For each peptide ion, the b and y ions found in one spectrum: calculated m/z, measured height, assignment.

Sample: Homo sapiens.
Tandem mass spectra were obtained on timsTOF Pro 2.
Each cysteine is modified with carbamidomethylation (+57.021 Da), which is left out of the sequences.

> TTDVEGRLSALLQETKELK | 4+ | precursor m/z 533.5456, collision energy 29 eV
1) 318.130,6689 b3
2) 517.334,10000 y4
3) 618.382,4207 y5
4) 747.425,3379 y6
5) 875.483,6343 y7
6) 907.523,690 y16++
7) 988.567,7446 y8
8) 1030.516,6621 b10
9) 1143.600,6416 b11

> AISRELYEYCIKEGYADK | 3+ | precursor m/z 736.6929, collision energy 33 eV
1) 262.140,7119 y2
2) 333.177,8286 y3
3) 496.240,5947 y4
4) 682.304,6577 y6
5) 810.399,3784 y7
6) 833.452,3694 b7
7) 856.919,5674 b14++
8) 923.483,3694 y8
9) 1031.483,10000 b17++
10) 1083.514,6035 y9

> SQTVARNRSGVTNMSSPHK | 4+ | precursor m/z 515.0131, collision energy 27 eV
1) 381.224,1449 y3
2) 468.257,7466 y4
3) 555.289,5508 y5
4) 578.813,10000 b11++
5) 629.337,8843 b12++
6) 643.352,9854 b6
7) 686.329,5146 y6
8) 686.358,6812 b13++
9) 751.878,4639 b14++

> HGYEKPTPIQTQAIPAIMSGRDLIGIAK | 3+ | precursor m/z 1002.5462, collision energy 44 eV
1) 388.255,5962 y4
2) 487.194,8477 b4
3) 501.340,5366 y5
4) 615.289,3113 b5
5) 721.413,10000 y14++
6) 726.367,8809 b13++
7) 729.451,5498 y7
8) 910.442,10000 b8
9) 1196.175,4570 y23++
10) 1252.632,5430 b11
11) 1253.150,3708 b23++
12) 1260.223,662 y24++
13) 1394.744,2847 b26++
14) 1441.820,7085 y14
15) 1451.728,729 b13